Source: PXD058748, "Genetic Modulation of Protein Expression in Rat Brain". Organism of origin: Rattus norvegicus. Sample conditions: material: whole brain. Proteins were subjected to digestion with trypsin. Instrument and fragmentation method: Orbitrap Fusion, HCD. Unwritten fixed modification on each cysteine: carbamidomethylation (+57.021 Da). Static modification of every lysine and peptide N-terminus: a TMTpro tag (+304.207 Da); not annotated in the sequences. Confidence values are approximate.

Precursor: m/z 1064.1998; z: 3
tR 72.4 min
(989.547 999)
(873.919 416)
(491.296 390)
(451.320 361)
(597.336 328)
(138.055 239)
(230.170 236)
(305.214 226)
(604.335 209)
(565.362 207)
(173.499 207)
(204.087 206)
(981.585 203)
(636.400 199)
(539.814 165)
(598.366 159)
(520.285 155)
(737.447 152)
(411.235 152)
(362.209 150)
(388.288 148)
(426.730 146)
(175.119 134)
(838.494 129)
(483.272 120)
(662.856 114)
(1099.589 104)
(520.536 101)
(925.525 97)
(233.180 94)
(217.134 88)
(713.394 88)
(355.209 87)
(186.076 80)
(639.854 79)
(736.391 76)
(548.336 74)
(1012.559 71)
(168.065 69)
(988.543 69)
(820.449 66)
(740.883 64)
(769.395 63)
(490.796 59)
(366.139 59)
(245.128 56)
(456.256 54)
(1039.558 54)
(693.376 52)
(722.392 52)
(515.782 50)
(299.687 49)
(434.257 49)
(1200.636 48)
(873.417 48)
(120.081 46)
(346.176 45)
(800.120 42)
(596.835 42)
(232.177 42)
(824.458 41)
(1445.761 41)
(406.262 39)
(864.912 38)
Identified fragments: 451.320 y1 | 565.362 y2 | 636.400 y3 | 737.447 y4 | 838.494 y5 | 925.525 y6 | 1012.559 y7 | 1099.589 y8 | 1200.636 y9 | 434.257 b1 | 981.585 b3 | 491.296 b3(2+) | 597.336 b5(2+) | 662.856 b6(2+) | 736.391 b7(2+) | 873.919 b9(2+) | 548.336 y2-17 | 411.235 y5-17(2+) | 864.912 b9-18(2+) | 406.262 a1 | 217.134 internal-PF-28 | 245.128 internal-PF | 346.176 internal-PFT | 120.081 imm(F) | 305.214 intact tag
Assignment: EKDPDMFCDPFTSSSTTANK [99%]
Modified residues: only the fixed ones
Elemental formula: C119[13C]21H219N27[15N]6O46S2
Monoisotopic mass: 3189.5780 Da
Precursor error: -0.1 ppm
Share of listed intensity explained: 44%
Source protein: Epidermal growth factor receptor pathway substrate 15 (Eps15, A0A8I5YC99)
Measured neutral mass: 3189.578 Da
Order taken from the database: K2-D3, P4-D5, C8-D9, P10-F11